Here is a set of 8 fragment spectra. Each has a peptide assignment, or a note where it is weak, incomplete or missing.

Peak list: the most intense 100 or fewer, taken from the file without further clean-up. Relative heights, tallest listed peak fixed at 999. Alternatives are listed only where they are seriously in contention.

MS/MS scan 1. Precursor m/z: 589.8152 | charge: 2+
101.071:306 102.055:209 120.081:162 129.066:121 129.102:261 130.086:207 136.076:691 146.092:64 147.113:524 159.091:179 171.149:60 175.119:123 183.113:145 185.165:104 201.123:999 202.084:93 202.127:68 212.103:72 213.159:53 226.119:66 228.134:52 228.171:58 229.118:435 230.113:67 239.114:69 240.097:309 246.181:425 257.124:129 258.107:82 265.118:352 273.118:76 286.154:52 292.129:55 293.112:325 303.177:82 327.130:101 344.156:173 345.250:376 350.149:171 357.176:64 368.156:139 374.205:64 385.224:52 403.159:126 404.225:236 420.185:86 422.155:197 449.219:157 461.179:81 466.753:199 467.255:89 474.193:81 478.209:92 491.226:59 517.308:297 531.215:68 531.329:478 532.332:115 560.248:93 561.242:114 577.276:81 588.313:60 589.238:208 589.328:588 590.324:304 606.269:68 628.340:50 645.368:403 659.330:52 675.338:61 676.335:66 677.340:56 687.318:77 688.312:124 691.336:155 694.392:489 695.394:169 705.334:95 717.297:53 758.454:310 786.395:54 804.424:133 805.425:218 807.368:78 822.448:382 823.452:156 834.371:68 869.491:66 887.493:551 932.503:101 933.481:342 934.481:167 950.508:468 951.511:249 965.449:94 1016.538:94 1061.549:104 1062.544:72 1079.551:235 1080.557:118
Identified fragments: 147.113 y1, 246.181 y2, 345.250 y3, 531.329 y4, 694.392 y5, 822.448 y6, 950.508 y7, 1079.551 y8, 229.118 b2, 357.176 b3, 834.371 b6, 129.102 y1-18, 130.086 y1-17, 228.171 y2-18, 805.425 y6-17, 933.481 y7-17, 1061.549 y8-18, 201.123 a2, 230.113 int EQ-28, 240.097 int EQ-18, 257.124 int QQ, 258.107 int EQ, 286.154 int WV, 292.129 int QY, 350.149 int YW, 385.224 int WVV, 420.185 int QQY, 449.219 int YWV, 478.209 int QYW, 577.276 int QYWV, 606.269 int QQYW, 101.071 imm(Q), 102.055 imm(E), 136.076 imm(Y), 159.091 imm(W), 202.127 a2 M+1, 532.332 y4 M+1, 695.394 y5 M+1, 823.452 y6 M+1, 934.481 y7-17 M+1, 951.511 y7 M+1, 1062.544 y8-18 M+1, 1080.557 y8 M+1
Call: VEQQYWVVK
Chance of being right: 99%

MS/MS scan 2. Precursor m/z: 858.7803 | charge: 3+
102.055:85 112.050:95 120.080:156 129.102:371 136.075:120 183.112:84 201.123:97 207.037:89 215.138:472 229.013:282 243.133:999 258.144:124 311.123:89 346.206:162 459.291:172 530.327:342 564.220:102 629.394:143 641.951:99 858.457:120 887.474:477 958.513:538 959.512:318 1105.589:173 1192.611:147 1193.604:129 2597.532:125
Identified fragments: 346.206 y3, 459.291 y4, 530.327 y5, 629.394 y6, 887.474 y8, 958.513 y9, 1105.589 y10, 1192.611 y11, 243.133 b2, 129.102 y1-18, 258.144 y2-17, 215.138 a2, 183.112 int LS-18, 201.123 int LS, 102.055 imm(E), 120.080 imm(F), 959.512 y9 M+1
Call: LEVGEGIEKQEGLSFAEEVALAQK
Chance of being right: 90%

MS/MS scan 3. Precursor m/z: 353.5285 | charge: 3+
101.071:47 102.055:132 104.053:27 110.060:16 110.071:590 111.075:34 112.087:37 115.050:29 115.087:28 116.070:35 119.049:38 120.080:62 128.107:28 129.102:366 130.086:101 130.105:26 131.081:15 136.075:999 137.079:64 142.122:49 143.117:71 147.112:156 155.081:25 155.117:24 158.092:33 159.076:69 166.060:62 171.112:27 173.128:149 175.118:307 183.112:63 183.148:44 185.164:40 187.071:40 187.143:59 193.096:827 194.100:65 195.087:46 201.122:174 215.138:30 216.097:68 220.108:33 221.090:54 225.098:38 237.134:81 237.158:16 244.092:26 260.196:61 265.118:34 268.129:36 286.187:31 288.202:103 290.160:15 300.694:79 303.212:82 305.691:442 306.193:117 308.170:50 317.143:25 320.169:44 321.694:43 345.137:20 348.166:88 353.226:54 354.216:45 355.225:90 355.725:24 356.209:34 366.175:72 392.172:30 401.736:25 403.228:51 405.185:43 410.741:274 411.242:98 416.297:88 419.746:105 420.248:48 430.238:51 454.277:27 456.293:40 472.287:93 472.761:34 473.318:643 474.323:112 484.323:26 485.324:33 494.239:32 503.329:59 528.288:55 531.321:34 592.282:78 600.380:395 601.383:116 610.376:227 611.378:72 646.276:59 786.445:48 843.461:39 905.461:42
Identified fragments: 175.118 y1, 303.212 y2, 416.297 y3, 473.318 y4, 610.376 y5, 305.691 y5(2+), 355.225 y6(2+), 419.746 y7(2+), 221.090 b2, 158.092 y1-17, 286.187 y2-17, 456.293 y4-17, 410.741 y7-18(2+), 193.096 a2, 143.117 int GI-28, 171.112 int GI, 195.087 int HG, 237.134 int VH, 308.170 int HGI, 348.166 int EVH-18, 366.175 int EVH, 102.055 imm(E), 110.071 imm(H), 112.087 imm(R-17), 136.075 imm(Y), 111.075 imm(H) M+1, 137.079 imm(Y) M+1, 194.100 a2 M+1, 306.193 y5(2+) M+1, 355.725 y6(2+) M+1, 411.242 y7-18(2+) M+1, 420.248 y7(2+) M+1, 474.323 y4 M+1, 611.378 y5 M+1
Call: GYEVHGIKR
Chance of being right: 99%

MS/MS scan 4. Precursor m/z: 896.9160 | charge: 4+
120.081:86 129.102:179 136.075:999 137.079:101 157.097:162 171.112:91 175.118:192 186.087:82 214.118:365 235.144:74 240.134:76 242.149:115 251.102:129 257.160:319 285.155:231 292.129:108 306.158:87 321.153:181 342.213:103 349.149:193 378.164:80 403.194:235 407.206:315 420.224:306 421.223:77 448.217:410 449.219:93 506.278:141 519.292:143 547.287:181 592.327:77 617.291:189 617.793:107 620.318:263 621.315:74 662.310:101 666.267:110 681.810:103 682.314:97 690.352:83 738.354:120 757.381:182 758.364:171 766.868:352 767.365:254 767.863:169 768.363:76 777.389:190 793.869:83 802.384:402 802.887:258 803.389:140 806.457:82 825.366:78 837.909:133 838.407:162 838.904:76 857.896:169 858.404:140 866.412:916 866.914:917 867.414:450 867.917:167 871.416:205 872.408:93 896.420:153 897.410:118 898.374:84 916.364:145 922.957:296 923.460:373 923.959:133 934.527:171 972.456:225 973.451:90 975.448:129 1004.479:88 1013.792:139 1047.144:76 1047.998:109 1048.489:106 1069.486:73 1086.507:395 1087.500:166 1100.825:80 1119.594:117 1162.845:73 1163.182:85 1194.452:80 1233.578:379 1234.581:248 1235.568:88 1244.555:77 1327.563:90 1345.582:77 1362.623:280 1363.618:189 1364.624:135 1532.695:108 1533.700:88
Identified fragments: 175.118 y1, 306.158 y2, 407.206 y3, 506.278 y4, 620.318 y5, 757.381 y6, 871.416 y7, 972.456 y8, 1086.507 y9, 1233.578 y10, 617.291 y10(2+), 1362.623 y11, 681.810 y11(2+), 738.354 y12(2+), 1532.695 y13, 766.868 y13(2+), 802.384 y14(2+), 837.909 y15(2+), 866.412 y16(2+), 922.957 y17(2+), 1004.479 y18(2+), 1047.998 y19(2+), 1244.555 y22(2+), 1100.825 y29(3+), 157.097 b2, 214.118 b3, 285.155 b4, 448.217 b5, 547.287 b6, 662.310 b7, 825.366 b8, 1327.563 b13, 1069.486 y9-17, 1345.582 y11-17, 758.364 y13-17(2+), 793.869 y14-17(2+), 857.896 y16-17(2+), 1235.568 y22-18(2+), 129.102 a2, 257.160 a4, 420.224 a5, 519.292 a6, 171.112 int LG, 186.087 int GGA, 242.149 int LGA, 251.102 int YS, 292.129 int GAY, 349.149 int GGAY, 378.164 int YVD, 120.081 imm(F), 136.075 imm(Y), 137.079 imm(Y) M+1, 449.219 b5 M+1, 617.793 y10(2+) M+1, 682.314 y11(2+) M+1, 767.365 y13(2+) M+1, 767.863 y13(2+) M+2, 768.363 y13(2+) M+3, 802.887 y14(2+) M+1, 803.389 y14(2+) M+2, 838.407 y15(2+) M+1, 838.904 y15(2+) M+2, 858.404 y16-17(2+) M+1, 866.914 y16(2+) M+1, 867.414 y16(2+) M+2, 867.917 y16(2+) M+3, 923.460 y17(2+) M+1, 923.959 y17(2+) M+2, 973.451 y8 M+1, 1234.581 y10 M+1, 1363.618 y11 M+1, 1364.624 y11 M+2, 1533.700 y13 M+1
Call: VGGAYVDYGSKDDYSYLGAAGLEFNTNHNVTMR
Chance of being right: 99%

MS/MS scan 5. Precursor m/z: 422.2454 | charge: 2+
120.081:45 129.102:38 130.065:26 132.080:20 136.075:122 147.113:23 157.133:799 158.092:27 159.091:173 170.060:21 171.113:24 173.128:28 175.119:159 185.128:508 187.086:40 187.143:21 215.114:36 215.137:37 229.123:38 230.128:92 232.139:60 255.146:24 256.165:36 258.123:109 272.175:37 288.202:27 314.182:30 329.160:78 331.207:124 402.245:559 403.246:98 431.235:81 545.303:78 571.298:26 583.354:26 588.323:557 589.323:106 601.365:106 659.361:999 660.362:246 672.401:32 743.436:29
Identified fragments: 175.119 y1, 232.139 y2, 331.207 y3, 402.245 y4, 588.323 y5, 659.361 y6, 185.128 b2, 256.165 b3, 158.092 y1-17, 215.114 y2-17, 314.182 y3-17, 571.298 y5-17, 157.133 a2, 171.113 int AV, 230.128 int AW-28, 258.123 int AW, 329.160 int AWA, 159.091 imm(W), 403.246 y4 M+1, 589.323 y5 M+1, 660.362 y6 M+1
Call: ALAWAVGR
Chance of being right: 99%

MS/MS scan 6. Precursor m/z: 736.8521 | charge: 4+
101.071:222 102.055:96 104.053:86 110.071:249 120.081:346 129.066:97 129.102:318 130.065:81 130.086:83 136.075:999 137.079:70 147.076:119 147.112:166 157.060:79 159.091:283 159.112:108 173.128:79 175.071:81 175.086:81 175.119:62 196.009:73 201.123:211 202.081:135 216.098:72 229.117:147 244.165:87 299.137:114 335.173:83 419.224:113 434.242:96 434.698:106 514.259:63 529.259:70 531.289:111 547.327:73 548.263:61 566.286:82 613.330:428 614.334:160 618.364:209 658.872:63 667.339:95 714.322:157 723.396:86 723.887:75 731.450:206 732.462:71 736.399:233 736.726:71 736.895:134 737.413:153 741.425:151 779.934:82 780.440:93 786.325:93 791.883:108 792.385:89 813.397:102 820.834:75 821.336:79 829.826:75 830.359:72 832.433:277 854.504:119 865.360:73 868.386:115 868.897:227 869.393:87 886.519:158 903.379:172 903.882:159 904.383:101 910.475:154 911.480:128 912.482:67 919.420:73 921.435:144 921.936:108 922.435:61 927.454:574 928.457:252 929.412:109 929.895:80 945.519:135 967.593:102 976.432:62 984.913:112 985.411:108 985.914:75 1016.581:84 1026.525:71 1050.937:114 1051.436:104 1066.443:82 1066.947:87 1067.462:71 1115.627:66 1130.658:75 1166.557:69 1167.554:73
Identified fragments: 147.112 y1, 335.173 y3, 434.242 y4, 547.327 y5, 618.364 y6, 731.450 y7, 1016.581 y10, 813.397 y23(3+), 786.325 b13(2+), 865.360 b15(2+), 1050.937 b19(2+), 129.102 y1-18, 130.086 y1-17, 820.834 b14-18(2+), 984.913 b18-17(2+), 101.071 imm(Q), 102.055 imm(E), 104.053 imm(M), 110.071 imm(H), 821.336 b14-18(2+) M+1, 985.411 b18-17(2+) M+1, 985.914 b18-17(2+) M+2, 1051.436 b19(2+) M+1
Call: M(ox)VEMHANDRNEVESAQAGDIIAIVGMK
Chance of being right: 50%
Not ruled out: MVEM(ox)HANDRNEVESAQAGDIIAIVGMK, probability 40%

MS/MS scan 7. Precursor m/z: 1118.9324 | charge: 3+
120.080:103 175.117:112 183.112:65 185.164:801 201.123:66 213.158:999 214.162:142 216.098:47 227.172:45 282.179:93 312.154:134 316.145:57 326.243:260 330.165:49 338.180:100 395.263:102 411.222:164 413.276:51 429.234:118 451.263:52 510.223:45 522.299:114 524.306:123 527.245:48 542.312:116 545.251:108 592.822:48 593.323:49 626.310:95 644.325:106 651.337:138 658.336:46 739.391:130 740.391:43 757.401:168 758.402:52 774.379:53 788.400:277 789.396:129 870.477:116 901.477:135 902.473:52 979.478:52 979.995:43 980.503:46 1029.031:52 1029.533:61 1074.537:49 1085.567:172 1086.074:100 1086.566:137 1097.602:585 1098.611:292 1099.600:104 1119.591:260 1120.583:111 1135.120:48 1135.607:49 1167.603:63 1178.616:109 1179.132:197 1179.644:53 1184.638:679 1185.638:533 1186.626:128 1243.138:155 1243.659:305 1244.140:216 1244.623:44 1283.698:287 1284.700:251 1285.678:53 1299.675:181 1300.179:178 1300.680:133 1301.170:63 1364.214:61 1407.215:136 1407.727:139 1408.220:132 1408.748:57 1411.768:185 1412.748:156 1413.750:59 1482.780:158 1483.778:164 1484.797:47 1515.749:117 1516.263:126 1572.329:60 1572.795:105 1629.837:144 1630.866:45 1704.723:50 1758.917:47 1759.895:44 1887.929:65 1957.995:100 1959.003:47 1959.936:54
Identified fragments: 175.117 y1, 338.180 y2, 451.263 y3, 522.299 y4, 651.337 y5, 788.400 y6, 901.477 y7, 1097.602 y9, 1184.638 y10, 592.822 y10(2+), 1283.698 y11, 1411.768 y12, 1482.780 y13, 1629.837 y14, 1758.917 y15, 1957.995 y17, 1029.031 y18(2+), 1085.567 y19(2+), 1135.120 y20(2+), 1178.616 y21(2+), 1243.138 y22(2+), 1299.675 y23(2+), 1407.215 y25(2+), 213.158 b2, 326.243 b3, 413.276 b4, 542.312 b5, 757.401 b7, 870.477 b8, 395.263 b4-18, 524.306 b5-18, 739.391 b7-18, 1167.603 b11-18, 185.164 a2, 183.112 int LS-18, 201.123 int LS, 216.098 int SQ, 227.172 int IL, 312.154 int LSE-18, 316.145 int ESV, 330.165 int LSE, 429.234 int IESV, 120.080 imm(F), 214.162 b2 M+1, 593.323 y10(2+) M+1, 740.391 b7-18 M+1, 758.402 b7 M+1, 902.473 y7 M+1, 1029.533 y18(2+) M+1, 1086.074 y19(2+) M+1, 1098.611 y9 M+1, 1185.638 y10 M+1, 1284.700 y11 M+1, 1300.179 y23(2+) M+1, 1300.680 y23(2+) M+2, 1407.727 y25(2+) M+1, 1408.220 y25(2+) M+2, 1483.778 y13 M+1, 1959.003 y17 M+1
Call: VILSESQIESVIVAQEFAQVSPVLHEALYR
Chance of being right: 99%

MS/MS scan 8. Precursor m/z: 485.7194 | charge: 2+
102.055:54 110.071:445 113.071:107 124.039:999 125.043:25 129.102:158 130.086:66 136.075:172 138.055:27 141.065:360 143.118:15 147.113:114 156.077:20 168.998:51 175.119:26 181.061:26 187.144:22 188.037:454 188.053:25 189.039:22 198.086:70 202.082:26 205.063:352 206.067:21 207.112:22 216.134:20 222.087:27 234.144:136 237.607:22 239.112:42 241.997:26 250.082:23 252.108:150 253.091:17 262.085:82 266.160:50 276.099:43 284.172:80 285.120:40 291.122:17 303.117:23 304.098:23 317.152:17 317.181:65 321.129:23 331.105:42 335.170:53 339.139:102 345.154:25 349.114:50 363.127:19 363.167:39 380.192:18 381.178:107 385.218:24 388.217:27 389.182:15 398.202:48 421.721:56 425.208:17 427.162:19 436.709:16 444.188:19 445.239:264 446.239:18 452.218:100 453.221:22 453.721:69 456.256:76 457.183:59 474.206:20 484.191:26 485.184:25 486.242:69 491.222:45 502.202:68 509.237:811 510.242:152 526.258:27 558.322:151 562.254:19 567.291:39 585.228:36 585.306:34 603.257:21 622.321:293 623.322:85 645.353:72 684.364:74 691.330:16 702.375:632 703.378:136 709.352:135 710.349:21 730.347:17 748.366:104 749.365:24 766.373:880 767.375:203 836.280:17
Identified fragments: 147.113 y1, 234.144 y2, 381.178 y3, 452.218 y4, 509.237 y5, 622.321 y6, 709.352 y7, 766.373 y8, 205.063 b2, 262.085 b3, 349.114 b4, 129.102 y1-18, 130.086 y1-17, 216.134 y2-18, 317.181 y3-64, 363.167 y3-18, 388.217 y4-64, 445.239 y5-64, 491.222 y5-18, 558.322 y6-64, 645.353 y7-64, 702.375 y8-64, 748.366 y8-18, 141.065 b2-64, 198.086 b3-64, 285.120 b4-64, 331.105 b4-18, 398.202 b5-64, 444.188 b5-18, 526.258 b7-64, 453.721 prec-64(2+), 276.099 int GAM(ox), 389.182 int LGAM(ox), 206.067 b2 M+1, 446.239 y5-64 M+1, 453.221 y4 M+1, 510.242 y5 M+1, 623.322 y6 M+1, 703.378 y8-64 M+1, 710.349 y7 M+1, 749.365 y8-18 M+1, 767.375 y8 M+1
Call: GM(ox)GSLGAM(ox)SK
Chance of being right: 99%

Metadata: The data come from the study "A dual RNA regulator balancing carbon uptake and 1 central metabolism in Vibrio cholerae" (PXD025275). The material is from Vibrio cholerae O1 biovar El Tor str. N16961. Anti-FLAG co-immunoprecipitation from mid-log LB cultures; SP3 cleanup, reduction, alkylation, trypsin digestion; nanoLC on Acclaim PepMap C18 (50 cm) coupled to Q Exactive Plus; Proteome Discoverer SequestHT search. Recorded for this sample: material: cell lysate immunoprecipitate; genotype: wild type with SPA-tagged vcdP over-expression plasmid; treatment: anti-FLAG pull-down; medium: LB; time: mid-log phase. Peptides were generated by digestion with trypsin. The mass spectrometer used was Q Exactive Plus, with HCD as the fragmentation method.